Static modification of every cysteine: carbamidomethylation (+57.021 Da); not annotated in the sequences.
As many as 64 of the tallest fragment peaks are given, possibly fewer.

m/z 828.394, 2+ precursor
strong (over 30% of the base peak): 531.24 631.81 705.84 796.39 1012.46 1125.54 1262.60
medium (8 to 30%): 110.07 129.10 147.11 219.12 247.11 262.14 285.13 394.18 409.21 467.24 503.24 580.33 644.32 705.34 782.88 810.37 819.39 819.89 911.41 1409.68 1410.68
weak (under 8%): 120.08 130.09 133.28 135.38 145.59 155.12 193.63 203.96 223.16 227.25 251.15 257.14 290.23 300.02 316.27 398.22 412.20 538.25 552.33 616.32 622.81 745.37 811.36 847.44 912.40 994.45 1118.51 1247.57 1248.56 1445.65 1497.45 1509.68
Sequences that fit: {"M[+15.9949]VFHITTGSQEFDK": "almost certain, 99%"}
Modifications: oxidation on M1
Chemical formula: C73H110N18O24S
Cleavages seen: 10 of 13
Order not shown by the fragments: M1-V2, G8-Q10
Ion assignments:
imm(H) 110.07
imm(F) 120.08
y1-H2O 129.10
y1-NH3 130.09
y1 147.11
a2 219.12
int HI-CO 223.16
b2 247.11
int HI 251.15
int FH-CO 257.14
y2 262.14
int FH 285.13
b3 394.18
int FHI 398.22
y3 409.21
b4-CH4SO 467.24
b4 531.24
y4 538.25
b5-CH4SO 580.33
a5 616.32
y11-H2O 2+ 622.81
y11 2+ 631.81
b5 644.32
y12 2+ 705.34
y12 2+ isotope 705.84
b6 745.37
precursor-CH4SO 2+ 796.39
y7 810.37
precursor-H2O 2+ 819.39
precursor-NH3 2+ 819.89
y8 911.41
y9-H2O 994.45
y9 1012.46
y10 1125.54
b11 1247.57
y11 1262.60
y12 1409.68
y12 isotope 1410.68
b13 1509.68

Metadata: The sample material stems from Homo sapiens. Protein cleavage by trypsin. Fragmented by HCD.